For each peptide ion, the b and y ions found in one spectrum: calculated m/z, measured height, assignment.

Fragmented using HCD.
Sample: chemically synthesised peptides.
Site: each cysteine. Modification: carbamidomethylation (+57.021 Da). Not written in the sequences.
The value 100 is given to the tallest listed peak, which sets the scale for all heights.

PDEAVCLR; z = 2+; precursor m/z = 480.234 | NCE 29
175.119: 52 "y1"
213.087: 63 "b2"
288.203: 10 "y2"
342.130: 27 "b3"
374.195: 7 "y6²⁺"
413.167: 24 "b4"
448.234: 55 "y3"
512.235: 6 "b5"
547.302: 51 "y4"
618.339: 49 "y5"
747.382: 93 "y6"
862.409: 100 "y7"

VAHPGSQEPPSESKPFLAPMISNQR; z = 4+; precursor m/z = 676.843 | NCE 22
171.113: 1 "b2"
175.119: 1 "y1"
252.630: 1 "y4²⁺"
303.178: 1 "y2"
308.172: 4 "b3"
309.172: 4 "y5²⁺"
339.172: 2 "b7²⁺"
374.692: 1 "y6²⁺"
403.693: 14 "b8²⁺"
417.220: 4 "y3"
423.219: 100 "y7²⁺"
452.220: 18 "b9²⁺"
458.737: 7 "y8²⁺"
462.246: 1 "b5"
500.746: 2 "b10²⁺"
504.252: 20 "y4"
544.262: 1 "b11²⁺"
549.278: 1 "b6"
559.274: 1 "b16³⁺"
596.969: 2 "b17³⁺"
601.314: 2 "y16³⁺"
608.783: 1 "b12²⁺"
617.337: 16 "y5"
620.648: 7 "b18³⁺"
633.665: 63 "y17³⁺"
652.299: 1 "b13²⁺"
652.999: 9 "b19³⁺"
676.679: 3 "y18³⁺"
696.679: 2 "b20³⁺"
701.387: 1 "y12²⁺"
716.347: 1 "b14²⁺"
734.373: 1 "b21³⁺"
744.903: 1 "y13²⁺"
748.376: 6 "y20³⁺"
748.377: 6 "y6"
763.384: 1 "b22³⁺"
799.734: 1 "y22³⁺"
806.379: 34 "b8"
809.424: 1 "y14²⁺"
838.407: 1 "b16²⁺"
845.420: 18 "y23³⁺"
845.430: 18 "y7"
852.941: 3 "y15²⁺"
894.949: 7 "b17²⁺"
901.467: 15 "y16²⁺"
903.432: 1 "b9"
916.467: 2 "y8"
930.468: 35 "b18²⁺"
949.993: 9 "y17²⁺"
1014.515: 1 "y18²⁺"
1044.515: 6 "b20²⁺"
1087.517: 1 "b11"
1101.057: 1 "b21²⁺"
1216.559: 1 "b12"
1273.672: 1 "y11"
1303.591: 1 "b13"

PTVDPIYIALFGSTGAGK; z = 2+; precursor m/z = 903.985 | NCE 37
147.113: 7 "y1"
199.108: 64 "b2"
204.134: 18 "y2"
275.171: 11 "y3"
298.176: 12 "b3"
332.193: 29 "y4"
413.203: 100 "b4"
433.241: 24 "y5"
510.256: 14 "b5"
520.273: 20 "y6"
577.294: 52 "y7"
623.340: 6 "b6"
724.362: 50 "y8"
786.403: 11 "b7"
837.446: 30 "y9"
899.487: 3 "b8"
908.484: 45 "y10"
970.524: 4 "b9"
1021.568: 25 "y11"
1184.631: 27 "y12"
1297.715: 5 "y13"
1394.768: 23 "y14"
1509.795: 7 "y15"
1608.863: 3 "y16"

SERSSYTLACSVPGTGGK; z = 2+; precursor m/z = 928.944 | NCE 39
147.113: 19 "y1"
204.134: 23 "y2"
261.156: 38 "y3"
362.203: 21 "y4"
419.225: 22 "y5"
516.278: 100 "y6"
811.358: 17 "b7"
924.442: 23 "b8"
995.479: 21 "b9"
1155.510: 8 "b10"
1242.542: 24 "b11"

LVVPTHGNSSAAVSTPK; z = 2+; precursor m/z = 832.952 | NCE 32
213.160: 48 "b2"
244.166: 50 "y2"
312.228: 7 "b3"
432.245: 8 "y4"
578.291: 35 "y12²⁺"
628.815: 10 "y13²⁺"
677.341: 100 "y14²⁺"
726.876: 26 "y15²⁺"
1018.516: 25 "y11"
1134.590: 11 "b12"
1155.575: 9 "y12"
1233.659: 9 "b13"
1256.623: 6 "y13"
1353.676: 26 "y14"

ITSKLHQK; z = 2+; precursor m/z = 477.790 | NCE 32
147.113: 45 "y1"
215.139: 24 "b2"
275.171: 11 "y2"
370.724: 15 "y6²⁺"
412.230: 23 "y3"
421.248: 100 "y7²⁺"
525.314: 21 "y4"
653.409: 6 "y5"
680.409: 6 "b6"
740.441: 49 "y6"
808.468: 8 "b7"
841.489: 50 "y7"

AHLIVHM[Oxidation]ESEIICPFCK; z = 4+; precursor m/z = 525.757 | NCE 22
147.113: 1 "y1"
209.103: 2 "b2"
276.136: 11 "y4²⁺"
307.143: 5 "y2"
322.187: 1 "b3"
356.151: 17 "y5²⁺"
412.693: 5 "y6²⁺"
426.217: 1 "b11³⁺"
454.212: 4 "y3"
463.911: 4 "b12³⁺"
517.255: 1 "b13³⁺"
517.758: 4 "b9²⁺"
551.265: 100 "y4"
582.279: 76 "b10²⁺"
638.821: 100 "b11²⁺"
695.363: 26 "b12²⁺"
711.295: 33 "y5"
775.379: 2 "b13²⁺"
824.379: 5 "y6"
1163.551: 5 "b10"
1276.635: 3 "b11"